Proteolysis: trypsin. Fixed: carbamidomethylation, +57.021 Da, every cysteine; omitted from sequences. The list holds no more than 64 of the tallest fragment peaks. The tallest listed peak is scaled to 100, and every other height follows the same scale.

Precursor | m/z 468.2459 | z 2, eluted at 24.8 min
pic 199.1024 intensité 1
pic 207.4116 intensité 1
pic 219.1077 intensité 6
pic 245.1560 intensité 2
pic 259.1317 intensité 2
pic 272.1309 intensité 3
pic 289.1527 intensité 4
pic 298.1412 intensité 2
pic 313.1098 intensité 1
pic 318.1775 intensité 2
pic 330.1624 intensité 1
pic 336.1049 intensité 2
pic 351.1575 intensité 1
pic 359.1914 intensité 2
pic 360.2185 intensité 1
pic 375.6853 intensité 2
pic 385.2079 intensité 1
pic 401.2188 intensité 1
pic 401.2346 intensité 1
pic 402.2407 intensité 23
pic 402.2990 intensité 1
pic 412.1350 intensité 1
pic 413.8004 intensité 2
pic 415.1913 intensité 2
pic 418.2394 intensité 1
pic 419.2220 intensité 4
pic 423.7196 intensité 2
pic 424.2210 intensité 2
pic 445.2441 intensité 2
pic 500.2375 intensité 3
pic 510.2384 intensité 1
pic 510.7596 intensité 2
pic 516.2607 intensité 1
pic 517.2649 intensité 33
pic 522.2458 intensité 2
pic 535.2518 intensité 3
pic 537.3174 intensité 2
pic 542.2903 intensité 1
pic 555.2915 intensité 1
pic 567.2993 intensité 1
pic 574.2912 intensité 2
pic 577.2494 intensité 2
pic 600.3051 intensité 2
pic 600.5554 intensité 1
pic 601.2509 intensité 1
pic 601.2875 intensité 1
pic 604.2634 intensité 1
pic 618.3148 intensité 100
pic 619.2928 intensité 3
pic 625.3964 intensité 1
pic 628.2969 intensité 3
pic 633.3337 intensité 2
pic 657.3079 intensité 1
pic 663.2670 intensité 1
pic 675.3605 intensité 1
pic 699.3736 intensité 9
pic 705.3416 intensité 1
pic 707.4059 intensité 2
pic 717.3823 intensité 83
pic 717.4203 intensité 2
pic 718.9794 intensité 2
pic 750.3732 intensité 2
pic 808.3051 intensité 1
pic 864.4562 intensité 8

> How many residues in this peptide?
9 residues.

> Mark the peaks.
289.1527 (y3 +GGR); 402.2407 (y4 +I); 517.2649 (y5 +D); 259.1317 (y5^2+); 618.3148 (y6 +T); 717.3823 (y7 +V); 359.1914 (y7^2+); 864.4562 (y8 +F); 219.1077 (b2 +AF); 318.1775 (b3 +V); 419.2220 (b4 +T); 272.1309 (y3-NH3); 385.2079 (y4-NH3); 500.2375 (y5-NH3); 600.3051 (y6-H2O); 601.2875 (y6-NH3); 699.3736 (y7-H2O); 423.7196 (y8-H2O^2+); 424.2210 (y8-NH3^2+); 401.2188 (b4-H2O); 330.1624 (internal TDI)

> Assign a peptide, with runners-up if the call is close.
AFVTDIGGR (99%)

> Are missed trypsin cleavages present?
None present.

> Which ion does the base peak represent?
The identity of the m/z 618.3148 peak is y6: the last 6 residues (TDIGGR), charge 1+.

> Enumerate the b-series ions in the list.
b2, b3 and b4.